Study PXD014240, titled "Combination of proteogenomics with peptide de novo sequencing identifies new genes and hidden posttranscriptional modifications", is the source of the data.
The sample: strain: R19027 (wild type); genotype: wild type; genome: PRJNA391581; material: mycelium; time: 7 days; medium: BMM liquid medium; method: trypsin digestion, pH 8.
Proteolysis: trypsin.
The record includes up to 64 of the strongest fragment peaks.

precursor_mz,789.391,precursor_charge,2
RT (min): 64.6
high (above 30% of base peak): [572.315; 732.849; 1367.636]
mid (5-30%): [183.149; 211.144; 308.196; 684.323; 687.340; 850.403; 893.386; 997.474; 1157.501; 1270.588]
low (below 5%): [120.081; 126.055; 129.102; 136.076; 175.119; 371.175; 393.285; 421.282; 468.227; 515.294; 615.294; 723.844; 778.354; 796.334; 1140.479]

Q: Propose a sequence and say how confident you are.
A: IPPLC[Carbamidomethyl]FYDGPSGVR [high, 99%]

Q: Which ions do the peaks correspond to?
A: 732.849 [y13²⁺]; 1367.636 [y12]; 572.315 [y6]; 183.149 [a2]; 1157.501 [y10]; 997.474 [y9]; 211.144 [b2]; 684.323 [y12²⁺]; 850.403 [y8]; 1270.588 [y11]; 687.340 [y7]; 308.196 [b3]; 175.119 [y1]; 371.175 [internal-PLC[Carbamidomethyl]]; 136.076 [imm Y]; 468.227 [internal-PPLC[Carbamidomethyl]]; 120.081 [imm F]; 1140.479 [y10-NH3]; 796.334 [internal-PLC[Carbamidomethyl]FYD]; 515.294 [y5]; 393.285 [a4]; 723.844 [y13-H2O²⁺]; 421.282 [b4]; 778.354 [internal-PPLC[Carbamidomethyl]FY]; 615.294 [internal-PPLC[Carbamidomethyl]F]

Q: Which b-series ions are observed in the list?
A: b2, b3 and b4.

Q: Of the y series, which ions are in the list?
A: y1, y5, y6, y7, y8, y9, y10, y11, y12 and y13.